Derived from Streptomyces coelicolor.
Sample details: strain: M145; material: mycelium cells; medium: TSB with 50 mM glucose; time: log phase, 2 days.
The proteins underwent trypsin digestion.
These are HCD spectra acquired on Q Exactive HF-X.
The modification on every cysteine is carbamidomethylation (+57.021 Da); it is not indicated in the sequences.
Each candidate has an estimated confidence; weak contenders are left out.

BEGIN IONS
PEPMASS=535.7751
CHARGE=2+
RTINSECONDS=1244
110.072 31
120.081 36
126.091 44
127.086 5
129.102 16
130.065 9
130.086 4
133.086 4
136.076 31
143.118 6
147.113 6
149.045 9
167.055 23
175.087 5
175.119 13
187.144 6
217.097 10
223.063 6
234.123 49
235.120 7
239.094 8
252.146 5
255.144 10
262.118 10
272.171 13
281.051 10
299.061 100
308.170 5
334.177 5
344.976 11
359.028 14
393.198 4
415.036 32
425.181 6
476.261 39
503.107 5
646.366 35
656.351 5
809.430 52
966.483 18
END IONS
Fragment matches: 175.119 y1 | 272.171 y2 | 476.261 y4 | 646.366 y5 | 809.430 y6 | 262.118 b2 | 425.181 b3 | 255.144 y2-NH3 | 234.123 a2 | 334.177 internal YK[Acetyl] | 120.081 imm. F | 126.091 imm. K(ac)-NH3 | 136.076 imm. Y | 143.118 imm. K(ac)
Best hit: NFYK[Acetyl]GFPR (prob. 0.99)
Calculated monoisotopic mass: 1069.5345 Da
Error: +1.1 ppm
Intensity explained: 49%
Organism: Streptomyces coelicolor
Order not fixed by the main ion series: N1-F2, G5-F6